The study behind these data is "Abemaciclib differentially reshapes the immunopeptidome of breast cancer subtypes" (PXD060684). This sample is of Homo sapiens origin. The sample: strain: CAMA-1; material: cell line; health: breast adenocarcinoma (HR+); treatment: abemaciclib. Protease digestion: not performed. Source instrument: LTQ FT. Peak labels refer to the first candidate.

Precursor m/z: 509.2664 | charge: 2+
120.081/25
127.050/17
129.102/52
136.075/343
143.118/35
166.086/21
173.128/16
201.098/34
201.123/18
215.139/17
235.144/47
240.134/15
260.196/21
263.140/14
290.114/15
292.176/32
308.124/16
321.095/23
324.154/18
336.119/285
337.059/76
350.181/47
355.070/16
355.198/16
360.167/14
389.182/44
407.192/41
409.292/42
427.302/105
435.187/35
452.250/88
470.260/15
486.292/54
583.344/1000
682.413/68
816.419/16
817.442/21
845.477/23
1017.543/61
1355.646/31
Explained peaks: 260.196 y2 +KL; 486.292 y4 +PE; 583.344 y5 +P; 292.176 y5++; 682.413 y6 +V; 845.477 y7 +Y; 336.119 b3 +GDY; 435.187 b4 +V; 308.124 a3; 407.192 a4; 235.144 internal YV-CO; 263.140 internal YV; 324.154 internal PPE; 355.198 internal PEK; 452.250 internal PPEK; 136.075 Imm-Y
ID: GDYVPPEKL (99%)
Modifications: none
Elemental formula: C47H72N10O15
Theoretical neutral mass: 1016.5179 Da
Precursor error: +0.4 ppm
Residues the ladder does not order: G1-D2, P6-E7, K8-L9